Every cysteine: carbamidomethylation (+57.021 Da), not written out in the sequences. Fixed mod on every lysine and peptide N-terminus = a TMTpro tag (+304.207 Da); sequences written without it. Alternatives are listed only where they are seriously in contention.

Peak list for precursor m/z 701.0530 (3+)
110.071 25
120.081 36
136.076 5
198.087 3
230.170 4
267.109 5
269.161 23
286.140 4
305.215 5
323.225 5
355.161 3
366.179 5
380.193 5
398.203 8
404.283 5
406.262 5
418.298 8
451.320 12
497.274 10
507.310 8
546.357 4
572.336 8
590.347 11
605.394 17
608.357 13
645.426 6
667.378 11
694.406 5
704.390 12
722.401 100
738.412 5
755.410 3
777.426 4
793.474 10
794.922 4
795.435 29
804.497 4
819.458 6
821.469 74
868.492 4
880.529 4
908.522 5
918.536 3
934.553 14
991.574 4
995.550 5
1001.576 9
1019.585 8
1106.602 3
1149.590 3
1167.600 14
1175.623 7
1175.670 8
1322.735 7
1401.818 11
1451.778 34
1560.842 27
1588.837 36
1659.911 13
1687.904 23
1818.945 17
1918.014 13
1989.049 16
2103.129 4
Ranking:
  TTTNVLGDSLGAGIVEHL (0.99)
PTMs: only the fixed ones
Elemental formula: C85[13C]7H154N22[15N]2O31
Theoretical neutral mass: 2100.1387 Da
Error: -0.7 ppm
Bond coverage: 15 of 17
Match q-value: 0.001
Organism: Rattus norvegicus
Precursor neutral mass: 2100.137 Da
Order not fixed by the main ion series: G13-I14, H17-L18
Assignments:
110.071 25 immonium H
120.081 36 unknown
136.076 5 unknown
198.087 3 unknown
230.170 4 unknown
267.109 5 int EH
269.161 23 y2
286.140 4 int LGD
305.215 5 intact tag
323.225 5 unknown
355.161 3 unknown
366.179 5 int VEH
380.193 5 y3-H2O
398.203 8 y3
404.283 5 unknown
406.262 5 b1
418.298 8 unknown
451.320 12 unknown
497.274 10 y4
507.310 8 b2
546.357 4 unknown
572.336 8 unknown
590.347 11 b3-H2O
605.394 17 unknown
608.357 13 b3
645.426 6 unknown
667.378 11 y6
694.406 5 a4
704.390 12 b4-H2O
722.401 100 b4
738.412 5 y7
755.410 3 unknown
777.426 4 y8-H2O
793.474 10 a5
794.922 4 unknown
795.435 29 y8
804.497 4 unknown
819.458 6 unknown
821.469 74 b5
868.492 4 unknown
880.529 4 unknown
908.522 5 y9
918.536 3 unknown
934.553 14 b6
991.574 4 b7
995.550 5 y10
1001.576 9 unknown
1019.585 8 unknown
1106.602 3 b8
1149.590 3 y12-H2O
1167.600 14 y12
1175.623 7 b9-H2O
1175.670 8 unknown
1322.735 7 unknown
1401.818 11 unknown
1451.778 34 unknown
1560.842 27 unknown
1588.837 36 unknown
1659.911 13 unknown
1687.904 23 unknown
1818.945 17 unknown
1918.014 13 unknown
1989.049 16 unknown
2103.129 4 unknown

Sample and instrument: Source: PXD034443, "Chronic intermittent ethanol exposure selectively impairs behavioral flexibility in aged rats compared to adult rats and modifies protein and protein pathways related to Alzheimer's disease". The sample was obtained from Rattus norvegicus. Sample conditions: material: hippocampus; time: young adult (8 weeks old at start); tmt mix: ethanol gavage and water gavage rats; fraction: 23. Protease for the digest: trypsin. Instrument for these spectra: Q Exactive HF.